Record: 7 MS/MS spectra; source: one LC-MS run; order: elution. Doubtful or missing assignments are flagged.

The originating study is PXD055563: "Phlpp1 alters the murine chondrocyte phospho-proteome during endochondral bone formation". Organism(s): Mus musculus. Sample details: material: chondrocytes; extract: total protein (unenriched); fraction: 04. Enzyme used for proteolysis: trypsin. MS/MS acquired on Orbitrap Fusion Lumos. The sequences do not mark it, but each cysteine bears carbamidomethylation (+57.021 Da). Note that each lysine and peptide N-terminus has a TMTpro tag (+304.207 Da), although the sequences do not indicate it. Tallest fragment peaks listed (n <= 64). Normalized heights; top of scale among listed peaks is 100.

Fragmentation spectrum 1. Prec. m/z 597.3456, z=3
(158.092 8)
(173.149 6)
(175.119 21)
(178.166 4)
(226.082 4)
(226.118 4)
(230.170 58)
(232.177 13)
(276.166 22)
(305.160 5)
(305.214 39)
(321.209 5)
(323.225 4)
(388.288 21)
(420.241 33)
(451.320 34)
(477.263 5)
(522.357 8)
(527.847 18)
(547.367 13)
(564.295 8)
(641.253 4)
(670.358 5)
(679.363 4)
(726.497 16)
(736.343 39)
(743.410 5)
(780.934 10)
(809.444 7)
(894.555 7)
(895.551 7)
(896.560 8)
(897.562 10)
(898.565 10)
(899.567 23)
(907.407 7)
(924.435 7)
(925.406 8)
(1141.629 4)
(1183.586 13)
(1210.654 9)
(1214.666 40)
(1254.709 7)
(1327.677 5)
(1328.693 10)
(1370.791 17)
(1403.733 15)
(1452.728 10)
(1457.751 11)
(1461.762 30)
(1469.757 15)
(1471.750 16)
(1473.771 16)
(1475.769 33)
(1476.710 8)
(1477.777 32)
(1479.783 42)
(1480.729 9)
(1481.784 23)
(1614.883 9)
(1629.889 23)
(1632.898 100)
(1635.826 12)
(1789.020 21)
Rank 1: DGSGDGNKK 99%
Neutral mass: 1789.015 Da
Assigned peaks: {"intact tag": 305.214, "b5": 736.343, "y1": 451.320, "b1": 420.241, "y4 2+": 527.847, "y8": 1370.791, "b3": 564.295, "b7": 907.407, "b2": 477.263, "b8 2+": 670.358}

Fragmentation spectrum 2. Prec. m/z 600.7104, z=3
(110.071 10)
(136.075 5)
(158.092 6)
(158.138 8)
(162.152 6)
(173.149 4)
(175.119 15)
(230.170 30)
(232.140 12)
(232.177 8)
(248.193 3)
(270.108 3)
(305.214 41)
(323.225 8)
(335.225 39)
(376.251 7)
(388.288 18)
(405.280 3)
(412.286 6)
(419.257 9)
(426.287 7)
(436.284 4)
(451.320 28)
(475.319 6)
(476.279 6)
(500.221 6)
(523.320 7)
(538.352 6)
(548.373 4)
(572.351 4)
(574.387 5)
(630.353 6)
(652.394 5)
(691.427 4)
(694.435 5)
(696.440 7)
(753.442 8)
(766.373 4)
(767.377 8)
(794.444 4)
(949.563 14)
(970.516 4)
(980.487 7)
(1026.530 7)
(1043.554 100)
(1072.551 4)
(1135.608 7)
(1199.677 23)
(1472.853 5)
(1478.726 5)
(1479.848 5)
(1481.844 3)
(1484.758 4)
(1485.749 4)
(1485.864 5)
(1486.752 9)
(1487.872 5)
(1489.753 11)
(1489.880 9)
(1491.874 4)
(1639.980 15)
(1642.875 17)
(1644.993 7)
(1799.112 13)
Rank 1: NKPVTNSK 90%
Neutral mass: 1799.109 Da
Assigned peaks: {"intact tag": 305.214, "y1": 451.320, "y6": 949.563, "b1": 419.257, "y4": 753.442, "b2 2+": 426.287, "y2": 538.352, "y3": 652.394}

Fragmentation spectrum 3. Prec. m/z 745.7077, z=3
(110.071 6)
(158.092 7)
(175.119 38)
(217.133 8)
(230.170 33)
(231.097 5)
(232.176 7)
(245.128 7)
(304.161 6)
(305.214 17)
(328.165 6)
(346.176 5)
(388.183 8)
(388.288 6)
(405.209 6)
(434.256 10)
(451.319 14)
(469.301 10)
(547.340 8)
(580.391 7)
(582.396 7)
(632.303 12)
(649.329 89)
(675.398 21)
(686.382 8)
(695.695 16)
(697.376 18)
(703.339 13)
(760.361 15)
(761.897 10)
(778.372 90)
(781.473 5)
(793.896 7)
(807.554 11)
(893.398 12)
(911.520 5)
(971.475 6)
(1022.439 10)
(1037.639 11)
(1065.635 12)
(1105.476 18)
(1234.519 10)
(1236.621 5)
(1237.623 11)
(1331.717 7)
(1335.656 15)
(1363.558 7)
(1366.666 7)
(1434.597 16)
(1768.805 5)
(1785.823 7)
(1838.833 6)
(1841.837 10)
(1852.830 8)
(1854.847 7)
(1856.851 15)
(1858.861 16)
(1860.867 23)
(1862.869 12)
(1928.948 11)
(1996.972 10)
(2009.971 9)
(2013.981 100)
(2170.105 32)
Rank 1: KAEEM[Oxidation]EDEPFTER 99%
Neutral mass: 2234.101 Da
Assigned peaks: {"y6": 778.372, "y5": 649.329, "y1": 175.119, "y9-CH4SO": 1105.476, "intact tag": 305.214, "y12-CH4SO": 1434.597, "y6-H2O": 760.361, "y7": 893.398, "y5-NH3": 632.303, "y10-CH4SO": 1234.519, "b3 2+": 469.301, "y8": 1022.439, "y3-NH3": 388.183, "y11-CH4SO": 1363.558, "y1-NH3": 158.092, "b8 2+": 793.896, "internal PFT-H2O": 328.165, "y3": 405.209, "y2": 304.161, "internal PFT": 346.176}

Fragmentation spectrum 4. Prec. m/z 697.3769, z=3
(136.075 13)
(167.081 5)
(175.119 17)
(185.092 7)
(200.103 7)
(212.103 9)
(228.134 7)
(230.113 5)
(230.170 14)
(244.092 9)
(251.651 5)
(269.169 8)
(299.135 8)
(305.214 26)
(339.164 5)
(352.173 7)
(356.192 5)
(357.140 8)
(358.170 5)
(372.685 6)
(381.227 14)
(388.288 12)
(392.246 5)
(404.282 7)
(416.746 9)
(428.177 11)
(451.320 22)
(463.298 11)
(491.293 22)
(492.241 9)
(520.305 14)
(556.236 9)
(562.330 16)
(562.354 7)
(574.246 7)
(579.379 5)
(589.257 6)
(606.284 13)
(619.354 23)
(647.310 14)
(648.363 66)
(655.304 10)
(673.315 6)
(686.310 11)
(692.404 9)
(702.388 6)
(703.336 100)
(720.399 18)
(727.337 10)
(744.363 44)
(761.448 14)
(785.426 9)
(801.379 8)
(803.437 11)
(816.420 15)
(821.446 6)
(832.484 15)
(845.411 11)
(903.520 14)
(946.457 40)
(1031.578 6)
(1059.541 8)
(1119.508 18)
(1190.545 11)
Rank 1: SQQIAAQLTTPPSSNSR 99%
Neutral mass: 2089.109 Da
Assigned peaks: {"b3": 648.363, "y7": 744.363, "y9": 946.457, "intact tag": 305.214, "y1": 175.119, "b5": 832.484, "b4": 761.448, "b2": 520.305, "y6": 647.310, "b6": 903.520, "y8": 845.411, "y7-NH3": 727.337, "y10": 1059.541, "y7 2+": 372.685, "b7": 1031.578, "b1": 392.246}

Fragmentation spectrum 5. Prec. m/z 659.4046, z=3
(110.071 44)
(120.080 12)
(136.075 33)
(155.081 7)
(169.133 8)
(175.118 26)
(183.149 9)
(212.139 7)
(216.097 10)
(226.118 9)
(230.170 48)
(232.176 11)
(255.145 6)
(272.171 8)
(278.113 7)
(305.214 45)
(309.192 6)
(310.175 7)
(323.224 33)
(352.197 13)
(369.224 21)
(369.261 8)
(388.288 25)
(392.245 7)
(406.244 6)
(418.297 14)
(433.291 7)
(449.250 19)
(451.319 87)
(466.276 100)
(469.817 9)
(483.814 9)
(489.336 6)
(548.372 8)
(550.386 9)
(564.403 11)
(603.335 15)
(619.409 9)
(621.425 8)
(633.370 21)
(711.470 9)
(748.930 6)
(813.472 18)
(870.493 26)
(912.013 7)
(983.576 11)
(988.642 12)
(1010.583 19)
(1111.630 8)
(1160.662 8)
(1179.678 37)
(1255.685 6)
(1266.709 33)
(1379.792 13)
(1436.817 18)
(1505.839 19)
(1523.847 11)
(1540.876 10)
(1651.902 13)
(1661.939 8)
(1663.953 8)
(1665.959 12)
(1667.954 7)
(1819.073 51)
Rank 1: KQTPSDFLK 99%
Neutral mass: 1975.192 Da
Assigned peaks: {"y1": 451.319, "intact tag": 305.214, "b6 2+": 633.370, "y6": 1010.583, "Imm-F": 120.080, "y2": 564.403, "b3 2+": 483.814, "y3": 711.470, "b1 2+": 369.261, "y7": 1111.630, "b2 2+": 433.291}

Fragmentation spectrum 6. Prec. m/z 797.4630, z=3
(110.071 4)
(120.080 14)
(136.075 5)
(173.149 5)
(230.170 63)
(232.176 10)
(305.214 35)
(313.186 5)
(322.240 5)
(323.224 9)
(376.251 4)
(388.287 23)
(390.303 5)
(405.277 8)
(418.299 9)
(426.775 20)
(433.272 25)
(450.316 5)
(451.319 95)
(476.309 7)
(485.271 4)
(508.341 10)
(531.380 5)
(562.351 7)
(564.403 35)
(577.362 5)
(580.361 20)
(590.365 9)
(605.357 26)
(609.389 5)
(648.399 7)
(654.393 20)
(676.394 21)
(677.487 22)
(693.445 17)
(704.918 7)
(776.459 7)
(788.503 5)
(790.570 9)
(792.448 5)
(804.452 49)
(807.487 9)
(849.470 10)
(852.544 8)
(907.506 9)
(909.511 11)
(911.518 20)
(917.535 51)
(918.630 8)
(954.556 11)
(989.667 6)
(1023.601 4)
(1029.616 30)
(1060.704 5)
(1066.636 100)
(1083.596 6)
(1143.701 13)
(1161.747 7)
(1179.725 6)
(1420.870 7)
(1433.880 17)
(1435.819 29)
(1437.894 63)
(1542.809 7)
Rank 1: KDVDIQEFNLEK 99%
Neutral mass: 2389.367 Da
Assigned peaks: {"b4": 1066.636, "y1": 451.319, "intact tag": 305.214, "b2 2+": 426.775, "y2": 580.361, "b6 2+": 654.393, "y3": 693.445, "Imm-F": 120.080, "y5": 954.556, "b9 2+": 849.470, "y4": 807.487, "b5 2+": 590.365, "b2": 852.544, "y2-H2O": 562.351, "b3 2+": 476.309, "y6": 1083.596, "b5": 1179.725, "b8 2+": 792.448}

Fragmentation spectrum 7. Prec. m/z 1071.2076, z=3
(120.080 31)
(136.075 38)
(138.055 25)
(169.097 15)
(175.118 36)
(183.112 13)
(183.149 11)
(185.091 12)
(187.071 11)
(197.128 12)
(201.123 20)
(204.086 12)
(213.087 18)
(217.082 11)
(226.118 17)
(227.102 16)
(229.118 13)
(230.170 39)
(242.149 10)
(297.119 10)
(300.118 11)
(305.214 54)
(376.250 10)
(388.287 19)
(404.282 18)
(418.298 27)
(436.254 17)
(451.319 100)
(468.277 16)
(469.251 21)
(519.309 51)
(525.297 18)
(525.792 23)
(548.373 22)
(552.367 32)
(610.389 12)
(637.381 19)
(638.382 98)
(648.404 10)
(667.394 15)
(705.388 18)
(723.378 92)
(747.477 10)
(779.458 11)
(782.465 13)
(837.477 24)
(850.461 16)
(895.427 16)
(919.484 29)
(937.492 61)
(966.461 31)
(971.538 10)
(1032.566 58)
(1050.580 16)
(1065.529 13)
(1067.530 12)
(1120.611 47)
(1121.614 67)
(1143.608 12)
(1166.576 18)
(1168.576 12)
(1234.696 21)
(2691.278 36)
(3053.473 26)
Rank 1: YGLPDSLAILSEMGEVTEGM[Oxidation]MDTK 35% / YGLPDSLAILSEMGEVTEGMM[Oxidation]DTK 35% / YGLPDSLAILSEM[Oxidation]GEVTEGMMDTK 15%
Neutral mass: 3210.601 Da
Assigned peaks (top candidate): {"y1": 451.319, "b3": 638.382, "b8": 1121.614, "b6": 937.492, "b7-H2O": 1032.566, "intact tag": 305.214, "Imm-Y": 136.075, "y2": 552.367, "b6-H2O": 919.484, "b9": 1234.696, "b2": 525.297, "b5": 850.461, "b7": 1050.580, "b1": 468.277, "y3": 667.394, "p-NH3 3+": 1065.529, "y7-CH4SO": 1067.530, "a3": 610.389, "y8-CH4SO": 1168.576, "internal PDS": 300.118}